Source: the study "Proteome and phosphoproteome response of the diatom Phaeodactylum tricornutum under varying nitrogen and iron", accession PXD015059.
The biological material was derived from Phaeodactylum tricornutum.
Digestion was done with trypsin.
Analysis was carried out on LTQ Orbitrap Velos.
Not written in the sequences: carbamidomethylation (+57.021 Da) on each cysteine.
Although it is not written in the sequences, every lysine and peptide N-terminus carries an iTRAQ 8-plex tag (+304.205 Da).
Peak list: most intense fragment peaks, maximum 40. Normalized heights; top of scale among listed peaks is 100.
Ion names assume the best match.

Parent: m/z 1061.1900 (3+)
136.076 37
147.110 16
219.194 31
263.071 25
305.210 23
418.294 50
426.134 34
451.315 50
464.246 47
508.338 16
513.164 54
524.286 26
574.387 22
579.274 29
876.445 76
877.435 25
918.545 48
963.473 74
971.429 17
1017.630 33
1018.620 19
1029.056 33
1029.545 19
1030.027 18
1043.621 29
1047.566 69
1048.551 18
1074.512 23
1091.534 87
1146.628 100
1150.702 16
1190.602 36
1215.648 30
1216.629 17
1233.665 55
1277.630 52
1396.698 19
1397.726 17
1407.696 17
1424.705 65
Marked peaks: {"Imm-Y": 136.076, "M[Oxidation]D internal": 263.071, "b1": 418.294, "YM[Oxidation]D internal": 426.134, "y4": 464.246, "SYM[Oxidation]D internal": 513.164, "b3": 574.387, "y5": 579.274, "y8": 876.445, "y9": 963.473, "b7-H2O": 1029.545, "b7": 1047.566, "y10-NH3": 1074.512, "y10": 1091.534, "b8": 1146.628, "y11": 1190.602, "b9-H2O": 1215.648, "b9-NH3": 1216.629, "b9": 1233.665, "y12": 1277.630, "y13": 1424.705}
Candidate peptides:
* LGVTENEVSYM[Oxidation]DVFSVQSPTVDSTTR (confident, 99%)
Modifications: oxidation on M11; Theoretical neutral mass: 3180.5439 Da; Precursor mass error: +1.3 ppm; Intensity explained: 68%; Backbone bonds with an ion: 13 of 25; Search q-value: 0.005; Species: Phaeodactylum tricornutum; Observed mass: 3180.548 Da; Termini: one end was not made by the enzyme; Residues the ladder does not order: G2-V3, T4-E7, Y10-V13, P19-V21, S23-R26